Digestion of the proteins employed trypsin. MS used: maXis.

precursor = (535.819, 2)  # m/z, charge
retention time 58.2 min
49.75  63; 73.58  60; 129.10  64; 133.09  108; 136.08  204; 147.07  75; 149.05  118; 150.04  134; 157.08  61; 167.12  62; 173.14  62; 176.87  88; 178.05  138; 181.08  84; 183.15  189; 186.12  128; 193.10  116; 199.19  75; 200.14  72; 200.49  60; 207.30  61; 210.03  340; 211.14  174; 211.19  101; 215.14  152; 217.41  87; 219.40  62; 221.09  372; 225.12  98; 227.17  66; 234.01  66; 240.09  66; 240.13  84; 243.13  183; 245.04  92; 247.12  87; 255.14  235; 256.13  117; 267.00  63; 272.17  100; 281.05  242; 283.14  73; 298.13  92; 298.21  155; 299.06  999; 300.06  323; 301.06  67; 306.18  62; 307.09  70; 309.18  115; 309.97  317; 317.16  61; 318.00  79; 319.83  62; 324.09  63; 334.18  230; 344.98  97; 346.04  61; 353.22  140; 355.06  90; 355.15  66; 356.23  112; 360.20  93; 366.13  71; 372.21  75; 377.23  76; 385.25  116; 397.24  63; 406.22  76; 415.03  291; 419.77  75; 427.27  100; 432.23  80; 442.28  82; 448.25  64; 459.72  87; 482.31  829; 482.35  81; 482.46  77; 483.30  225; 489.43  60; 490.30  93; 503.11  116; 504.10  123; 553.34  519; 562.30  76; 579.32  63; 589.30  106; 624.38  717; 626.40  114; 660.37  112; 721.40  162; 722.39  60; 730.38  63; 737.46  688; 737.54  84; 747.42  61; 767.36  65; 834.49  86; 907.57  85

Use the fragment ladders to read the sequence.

Precursor record: m/z 535.819 | charge 2+ | neutral mass 1069.623 Da.

y ladder, starting at 19.018 for water plus a proton, read from the C-terminus:
y2 272.17: +253.15 = a gap consistent with P + R
y3 385.25: +113.08 = L/I
y4 482.31: +97.06 = P
y5 553.34: +71.03 = A
y6 624.38: +71.04 = A
y7 737.46: +113.08 = L/I
y9 907.57: +170.11 = a gap consistent with A + V, or G + L/I
From the end of the y ladder to the whole peptide (MH+): 163.06 = Y

b series from the N-terminal end, starting value H+ (1.007):
b2 221.09: +220.08 = a gap consistent with G + Y
b3 334.18: +113.09 = L/I

The complement of y 907.57 lies 57.02 from b 221.09: G

Combined: YGLLAAPL[253.15 Da]. These steps give only the mass of each gap. Mass does not tell L from I, so L stands for either.

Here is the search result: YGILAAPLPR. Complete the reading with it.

PR accounts for the 253.15 gap (calc. 253.154).
Whole peptide: calculated 1069.628 Da, measured 1069.623.

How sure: confident, 99%
Peak identities:
| m/z | ion |
|---|---|
| 482.31 | y4 |
| 624.38 | y6 |
| 737.46 | y7 |
| 553.34 | y5 |
| 221.09 | b2 |
| 255.14 | y2-NH3 |
| 334.18 | b3 |
| 136.08 | Y immonium |
| 298.21 | internal ILA |
| 193.10 | a2 |
| 385.25 | y3 |
| 272.17 | y2 |
| 907.57 | y9 |
| 240.13 | internal AAP |
| 306.18 | a3 |